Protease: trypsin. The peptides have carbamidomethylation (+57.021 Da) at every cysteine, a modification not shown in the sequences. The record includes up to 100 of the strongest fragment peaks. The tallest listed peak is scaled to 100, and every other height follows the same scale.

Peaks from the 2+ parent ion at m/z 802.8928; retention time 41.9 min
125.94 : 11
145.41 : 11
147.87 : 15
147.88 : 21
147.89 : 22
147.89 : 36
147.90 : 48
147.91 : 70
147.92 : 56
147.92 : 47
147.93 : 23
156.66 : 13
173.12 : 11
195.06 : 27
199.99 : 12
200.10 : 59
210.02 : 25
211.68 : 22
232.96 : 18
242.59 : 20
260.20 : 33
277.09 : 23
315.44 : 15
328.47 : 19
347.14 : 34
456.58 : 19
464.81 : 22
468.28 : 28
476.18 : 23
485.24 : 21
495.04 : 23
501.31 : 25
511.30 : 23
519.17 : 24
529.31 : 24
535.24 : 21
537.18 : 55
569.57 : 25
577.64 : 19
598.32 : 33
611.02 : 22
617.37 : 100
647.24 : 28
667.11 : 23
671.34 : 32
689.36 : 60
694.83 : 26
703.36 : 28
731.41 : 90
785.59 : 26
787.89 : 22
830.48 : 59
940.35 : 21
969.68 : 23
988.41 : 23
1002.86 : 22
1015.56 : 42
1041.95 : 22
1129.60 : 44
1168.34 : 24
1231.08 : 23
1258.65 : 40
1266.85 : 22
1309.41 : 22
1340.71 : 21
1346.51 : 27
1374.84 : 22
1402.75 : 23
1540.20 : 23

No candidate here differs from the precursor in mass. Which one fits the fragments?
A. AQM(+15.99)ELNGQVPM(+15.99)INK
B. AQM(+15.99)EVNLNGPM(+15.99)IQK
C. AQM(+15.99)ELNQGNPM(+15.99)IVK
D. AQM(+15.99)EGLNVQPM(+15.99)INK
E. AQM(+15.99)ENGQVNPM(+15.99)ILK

It is E, AQM(+15.99)ENGQVNPM(+15.99)ILK.

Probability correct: 0.99
Fragment ions:
b2: 200.10
y2: 260.20
b3: 347.14
b4: 476.18
y5: 617.37
b6: 647.24
y12-17^2: 694.83
y6: 731.41
y7: 830.48
b9: 988.41
y9: 1015.56
y10: 1129.60
y11: 1258.65